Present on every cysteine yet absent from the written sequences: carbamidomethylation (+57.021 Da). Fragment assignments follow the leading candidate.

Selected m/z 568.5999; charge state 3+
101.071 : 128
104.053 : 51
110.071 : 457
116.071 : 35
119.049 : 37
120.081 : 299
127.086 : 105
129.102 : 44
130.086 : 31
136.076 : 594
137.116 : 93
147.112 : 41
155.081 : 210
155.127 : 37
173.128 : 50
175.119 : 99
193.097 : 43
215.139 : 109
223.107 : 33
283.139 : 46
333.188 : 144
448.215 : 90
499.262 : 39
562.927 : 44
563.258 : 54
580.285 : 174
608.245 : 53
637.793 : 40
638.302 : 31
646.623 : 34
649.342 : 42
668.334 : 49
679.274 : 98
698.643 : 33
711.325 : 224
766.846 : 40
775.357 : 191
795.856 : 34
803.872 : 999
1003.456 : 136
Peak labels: y(1) at 175.119, y(3) at 333.188, y(4) at 448.215, y(5) at 608.245, y(6) at 679.274, y(10) at 1003.456, y(11)++ at 580.285, y(12)++ at 637.793, y(13)++ at 711.325, y(14)++ at 775.357, y(15)++ at 803.872, b(2) at 155.081, b(3) at 283.139, y(14)-NH3++ at 766.846, a(2) at 127.086, parent-NH3+++ at 562.927, immonium Q at 101.071, immonium F at 120.081, parent-NH3+++ isotope at 563.258
Candidates, best first:
1. PGQFDRPAGVACDASR [confident, 99%]
Calculated monoisotopic mass: 1702.7846 Da; Intensity explained: 62%; Bond coverage: 11 of 15; Protein: E3 ubiquitin-protein ligase TRIM71 (TRIM71, Q2Q1W2); Protein positions: 650-665; Organism: Homo sapiens

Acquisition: Taxon: Homo sapiens. Conditions of this sample: material: cultured cells; method: SILAC triplex (light, medium, heavy), Q Exactive HCD DDA; mixed cell types: embryonic stem cells, embryonic stem cell-derived MSC, bone marrow-derived MSC; extract: nuclear protein fraction; fraction: 8. The digesting enzyme was trypsin. Method used for fragmentation: HCD.